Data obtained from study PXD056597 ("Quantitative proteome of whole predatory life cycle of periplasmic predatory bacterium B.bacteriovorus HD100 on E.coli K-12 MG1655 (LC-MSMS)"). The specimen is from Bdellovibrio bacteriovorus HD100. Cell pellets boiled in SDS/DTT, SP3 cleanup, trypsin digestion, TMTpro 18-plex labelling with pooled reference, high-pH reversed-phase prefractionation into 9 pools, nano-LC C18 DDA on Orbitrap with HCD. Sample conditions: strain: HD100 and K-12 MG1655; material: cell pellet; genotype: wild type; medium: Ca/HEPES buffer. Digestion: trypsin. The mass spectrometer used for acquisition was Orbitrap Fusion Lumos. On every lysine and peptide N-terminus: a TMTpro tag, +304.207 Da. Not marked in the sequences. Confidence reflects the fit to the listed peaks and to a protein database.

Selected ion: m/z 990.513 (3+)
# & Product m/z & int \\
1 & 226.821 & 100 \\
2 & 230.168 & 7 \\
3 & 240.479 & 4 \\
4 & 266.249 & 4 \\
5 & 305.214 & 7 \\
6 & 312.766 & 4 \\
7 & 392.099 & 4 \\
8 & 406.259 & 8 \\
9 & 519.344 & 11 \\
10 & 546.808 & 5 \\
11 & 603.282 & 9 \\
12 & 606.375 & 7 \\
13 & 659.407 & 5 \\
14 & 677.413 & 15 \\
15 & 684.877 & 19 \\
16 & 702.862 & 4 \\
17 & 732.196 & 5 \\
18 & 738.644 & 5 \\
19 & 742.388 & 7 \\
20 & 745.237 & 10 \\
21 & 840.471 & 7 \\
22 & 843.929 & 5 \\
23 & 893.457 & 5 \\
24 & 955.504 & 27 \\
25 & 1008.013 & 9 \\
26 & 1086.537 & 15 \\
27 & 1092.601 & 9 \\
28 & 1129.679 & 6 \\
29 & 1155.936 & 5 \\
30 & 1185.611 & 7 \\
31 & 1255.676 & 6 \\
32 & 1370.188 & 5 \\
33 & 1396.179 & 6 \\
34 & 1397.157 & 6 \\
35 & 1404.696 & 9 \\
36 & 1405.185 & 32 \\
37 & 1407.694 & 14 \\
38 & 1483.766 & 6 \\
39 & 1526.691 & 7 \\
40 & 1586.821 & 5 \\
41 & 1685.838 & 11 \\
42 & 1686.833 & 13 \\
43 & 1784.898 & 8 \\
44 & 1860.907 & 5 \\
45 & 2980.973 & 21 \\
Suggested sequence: TISAYDMVVSDDIYGKEQNGR
Est. probability: 0.99
Monoisotopic mass: 2968.5097 Da | Backbone bonds with an ion: 14 of 20 | Source protein: Nicotinate-nucleotide adenylyltransferase (Bd2547, Q6MK64) | Stretches of unproven order: S10-D11, G15-K16, E17-R21
Ion assignments: whole tag (305.21), b1 (406.26), b2 (519.34), y7(2+) (546.81), y5 (603.28), b3 (606.38), b4-H2O (659.41), b4 (677.41), y9(2+) (684.88), y10(2+) (742.39), b5 (840.47), b6 (955.50), y15(2+) (1008.01), b7 (1086.54), y7 (1092.60), b8 (1185.61), y8 (1255.68), y10 (1483.77), y12 (1685.84), y12 isotope (1686.83), y13 (1784.90)